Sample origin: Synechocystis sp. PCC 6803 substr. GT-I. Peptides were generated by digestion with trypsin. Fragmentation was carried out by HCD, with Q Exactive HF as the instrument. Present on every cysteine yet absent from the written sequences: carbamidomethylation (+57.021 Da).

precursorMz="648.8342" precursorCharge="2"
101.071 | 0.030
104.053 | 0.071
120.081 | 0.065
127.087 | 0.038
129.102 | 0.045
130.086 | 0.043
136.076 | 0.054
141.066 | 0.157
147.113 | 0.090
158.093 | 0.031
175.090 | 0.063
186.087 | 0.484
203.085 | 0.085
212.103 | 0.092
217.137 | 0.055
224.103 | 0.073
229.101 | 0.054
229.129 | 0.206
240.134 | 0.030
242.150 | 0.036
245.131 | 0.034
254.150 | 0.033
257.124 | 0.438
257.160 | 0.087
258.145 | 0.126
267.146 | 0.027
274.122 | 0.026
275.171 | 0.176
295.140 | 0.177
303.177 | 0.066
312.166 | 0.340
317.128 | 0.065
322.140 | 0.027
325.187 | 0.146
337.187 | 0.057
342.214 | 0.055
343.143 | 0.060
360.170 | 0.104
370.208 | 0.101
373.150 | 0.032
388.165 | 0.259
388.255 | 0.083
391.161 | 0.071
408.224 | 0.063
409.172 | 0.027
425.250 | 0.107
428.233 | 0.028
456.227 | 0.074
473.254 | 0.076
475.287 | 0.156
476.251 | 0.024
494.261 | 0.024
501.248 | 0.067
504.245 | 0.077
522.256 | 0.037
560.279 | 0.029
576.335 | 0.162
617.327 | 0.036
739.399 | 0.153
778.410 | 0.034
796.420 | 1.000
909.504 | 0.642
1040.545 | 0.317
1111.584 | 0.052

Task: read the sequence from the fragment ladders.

Converting the precursor at m/z 648.8342 (2+) to neutral mass gives 1295.654 Da.

y series from the C-terminal end, starting value H2O + H+ (19.018):
y1 147.113: +128.095 = K
y2 275.171: +128.058 = Q
y3 388.255: +113.084 = L/I
y4 475.287: +87.032 = S
y5 576.335: +101.048 = T
y6 739.399: +163.064 = Y
y7 796.420: +57.021 = G
y8 909.504: +113.084 = L/I
y9 1040.545: +131.041 = M
y10 1111.584: +71.039 = A
From the last y ion to the intact peptide (MH+): 185.08 = possibly A + N, or G + Q

Here is the b series, read from the N-terminus and starting from a proton (1.007):
b(n) 186.087: +185.080 = possibly A + N, or G + Q
b(n) 257.124: +71.037 = A
b(n) 388.165: +131.041 = M
b(n) 501.248: +113.083 = L/I

Result: (185.080 Da)AMLGYTSLQK, incomplete where a mass is shown. Mass does not tell L from I, so L stands for either.

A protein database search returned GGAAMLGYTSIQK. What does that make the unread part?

185.080 = GGA (calculated 185.080)
Whole peptide: calculated 1295.654 Da, measured 1295.654.

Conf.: 99%
Annotation: y7 = 796.420; y8 = 909.504; b3 = 186.087; b4 = 257.124; y9 = 1040.545; b5 = 388.165; a4 = 229.129; y2 = 275.171; y5 = 576.335; y4 = 475.287; y6 = 739.399; y2-NH3 = 258.145; a5 = 360.170; y1 = 147.113; y2-H2O = 257.160; internal AM = 203.085; y3 = 388.255; a6 = 473.254; imm M = 104.053; b6 = 501.248; internal AM-CO = 175.090; internal ML-CO = 217.137; imm Y = 136.076; y10 = 1111.584; y1-H2O = 129.102; y1-NH3 = 130.086; internal IQ = 242.150; y7-H2O = 778.410; internal ML = 245.131; a3 = 158.093; imm Q = 101.071; internal GYTS = 409.172; internal GYT = 322.140; internal AAM = 274.122